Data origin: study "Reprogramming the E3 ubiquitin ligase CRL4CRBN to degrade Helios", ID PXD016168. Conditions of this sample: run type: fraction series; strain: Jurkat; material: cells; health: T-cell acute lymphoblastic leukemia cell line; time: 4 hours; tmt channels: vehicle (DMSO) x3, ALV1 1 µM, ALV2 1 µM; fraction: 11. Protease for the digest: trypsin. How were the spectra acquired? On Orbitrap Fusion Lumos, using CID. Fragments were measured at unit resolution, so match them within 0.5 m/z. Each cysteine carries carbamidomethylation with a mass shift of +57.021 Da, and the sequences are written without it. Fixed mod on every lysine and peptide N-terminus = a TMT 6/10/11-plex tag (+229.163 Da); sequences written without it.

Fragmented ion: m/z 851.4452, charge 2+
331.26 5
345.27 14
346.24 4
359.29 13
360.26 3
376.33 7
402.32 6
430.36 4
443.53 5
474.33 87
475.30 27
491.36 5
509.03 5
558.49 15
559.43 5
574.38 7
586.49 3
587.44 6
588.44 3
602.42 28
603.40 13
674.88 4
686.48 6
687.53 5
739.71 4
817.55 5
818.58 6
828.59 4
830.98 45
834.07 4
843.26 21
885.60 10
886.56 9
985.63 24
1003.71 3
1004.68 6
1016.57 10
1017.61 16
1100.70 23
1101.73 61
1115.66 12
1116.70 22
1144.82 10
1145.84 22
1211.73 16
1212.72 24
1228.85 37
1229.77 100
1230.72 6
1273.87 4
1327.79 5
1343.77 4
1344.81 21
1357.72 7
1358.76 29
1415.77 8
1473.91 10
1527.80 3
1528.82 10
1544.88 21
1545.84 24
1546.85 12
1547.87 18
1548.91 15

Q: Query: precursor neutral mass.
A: Multiplying (m/z − 1.00728) by 2 gives a neutral mass of 1700.876 Da.

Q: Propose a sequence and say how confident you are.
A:
1. EDQPWMVIEGIR 99%

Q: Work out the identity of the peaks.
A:
m/z 474.33: y4 or b2
m/z 1228.85: y10
m/z 602.42: b3
m/z 985.63: y8-H2O
m/z 1100.70: y9
m/z 1211.73: b8-NH3 or y10-NH3
m/z 345.27: y3
m/z 359.29: b1
m/z 603.40: b3 M+1
m/z 1115.66: b7
m/z 1016.57: b6
m/z 885.60: b5
m/z 574.38: a3
m/z 1357.72: b9
m/z 587.44: y5
m/z 686.48: y6
m/z 331.26: a1
m/z 817.55: y7
m/z 1343.77: y11
m/z 1527.80: b11
m/z 360.26: b1 M+1
m/z 1003.71: y8